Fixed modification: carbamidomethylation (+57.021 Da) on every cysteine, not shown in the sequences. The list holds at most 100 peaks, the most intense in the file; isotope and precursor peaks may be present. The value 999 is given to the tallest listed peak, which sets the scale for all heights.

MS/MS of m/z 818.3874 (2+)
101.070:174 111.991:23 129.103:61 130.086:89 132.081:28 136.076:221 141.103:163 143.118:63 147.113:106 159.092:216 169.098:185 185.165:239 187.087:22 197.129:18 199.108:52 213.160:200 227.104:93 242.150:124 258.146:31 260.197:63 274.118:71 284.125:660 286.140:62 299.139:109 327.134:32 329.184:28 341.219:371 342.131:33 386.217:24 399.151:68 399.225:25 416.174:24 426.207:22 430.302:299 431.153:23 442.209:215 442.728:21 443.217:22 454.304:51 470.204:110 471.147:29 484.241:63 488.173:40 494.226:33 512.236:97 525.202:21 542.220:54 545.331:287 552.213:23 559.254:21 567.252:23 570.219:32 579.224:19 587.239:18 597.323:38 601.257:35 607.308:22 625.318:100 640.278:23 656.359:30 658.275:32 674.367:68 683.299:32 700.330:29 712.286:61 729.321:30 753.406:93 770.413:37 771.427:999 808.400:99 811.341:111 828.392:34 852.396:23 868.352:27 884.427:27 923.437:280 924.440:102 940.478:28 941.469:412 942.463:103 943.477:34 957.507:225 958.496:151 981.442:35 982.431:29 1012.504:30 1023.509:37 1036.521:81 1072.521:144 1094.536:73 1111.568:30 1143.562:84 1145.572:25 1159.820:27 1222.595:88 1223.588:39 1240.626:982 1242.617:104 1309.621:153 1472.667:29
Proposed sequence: YYSWIDCNLVFR
Match confidence: 90%
Calculated monoisotopic mass: 1634.7551 Da
Precursor mass error: +3.1 ppm
Cleavages seen: 6 of 11
Order taken from the database: C7-R12
Ions assigned: 136.076 [immonium Y] | 159.092 [immonium W] | 299.139 [a(2)+] | 327.134 [b(2)+] | 808.400 [y(6)+] | 923.437 [y(7)+] | 924.440 [y(7)+ isotope] | 1036.521 [y(8)+] | 1222.595 [y(9)+] | 1223.588 [y(9)+ isotope] | 1309.621 [y(10)+] | 1472.667 [y(11)+]

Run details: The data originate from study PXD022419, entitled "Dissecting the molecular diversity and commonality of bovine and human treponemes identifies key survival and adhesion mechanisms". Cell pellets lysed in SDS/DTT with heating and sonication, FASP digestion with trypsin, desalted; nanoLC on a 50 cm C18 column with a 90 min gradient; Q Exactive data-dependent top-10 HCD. Experimental condition: organism: Treponema pedis; material: cell pellet. Proteolysis: trypsin. MS used: Q Exactive.